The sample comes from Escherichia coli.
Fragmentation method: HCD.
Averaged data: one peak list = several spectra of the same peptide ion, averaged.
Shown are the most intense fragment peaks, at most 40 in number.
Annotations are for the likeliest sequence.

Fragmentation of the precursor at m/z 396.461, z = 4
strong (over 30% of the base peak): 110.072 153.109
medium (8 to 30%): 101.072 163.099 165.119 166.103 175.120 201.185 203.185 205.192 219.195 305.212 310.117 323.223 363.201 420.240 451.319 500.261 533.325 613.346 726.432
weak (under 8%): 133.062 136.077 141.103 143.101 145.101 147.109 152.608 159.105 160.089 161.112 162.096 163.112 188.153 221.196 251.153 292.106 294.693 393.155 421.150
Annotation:
imm Q	101.072
imm H	110.072
y1	175.120
tag ion	305.212
internal GDH	310.117
y3	363.201
b1	420.240
y4	500.261
y5	613.346
y6	726.432
Best match: [+304.2054]-N[+0.9840]QGDHLLHSTR
Match probability: 0.99
Mods: an iTRAQ 8-plex tag on the N-terminus and deamidation on N1
Calculated mass: 1581.8166 Da
Explained intensity: 37%
Cleavages seen: 6 of 10